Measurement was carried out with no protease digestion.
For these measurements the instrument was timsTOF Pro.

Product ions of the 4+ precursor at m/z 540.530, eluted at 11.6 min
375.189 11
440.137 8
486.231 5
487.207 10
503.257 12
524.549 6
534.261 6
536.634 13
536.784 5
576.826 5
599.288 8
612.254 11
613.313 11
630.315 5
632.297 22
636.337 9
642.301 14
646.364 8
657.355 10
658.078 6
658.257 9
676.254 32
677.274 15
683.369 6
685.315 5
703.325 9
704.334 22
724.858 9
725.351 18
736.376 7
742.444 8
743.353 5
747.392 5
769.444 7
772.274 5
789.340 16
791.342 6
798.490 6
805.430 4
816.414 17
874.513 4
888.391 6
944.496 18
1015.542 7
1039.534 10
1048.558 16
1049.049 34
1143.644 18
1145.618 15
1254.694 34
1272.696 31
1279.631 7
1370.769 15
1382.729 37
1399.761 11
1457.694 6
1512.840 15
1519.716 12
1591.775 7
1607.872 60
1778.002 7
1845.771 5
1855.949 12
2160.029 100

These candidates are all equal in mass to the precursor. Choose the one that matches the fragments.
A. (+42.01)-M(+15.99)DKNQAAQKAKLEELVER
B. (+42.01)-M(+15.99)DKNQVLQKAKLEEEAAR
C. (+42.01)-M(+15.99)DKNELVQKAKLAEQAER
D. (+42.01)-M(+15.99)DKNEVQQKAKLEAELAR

(+42.01)-M(+15.99)DKNELVQKAKLAEQAER, option C. b and y ions matched: 2 for A, 3 for B, 11 for C and 5 for D.

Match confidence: 99%
Peaks accounted for: 486.23: y4-NH3; 503.26: y4; 599.29: b10-H2O++; 632.30: y5; 657.36: y17+++; 658.26: b5-H2O; 676.25: b5; 685.32: y6-H2O; 703.33: y6; 789.34: b6; 816.41: y7; 944.50: y8; 1015.54: y9; 1143.64: y10; 1254.69: y11-NH3; 1370.77: y12; 1855.95: b16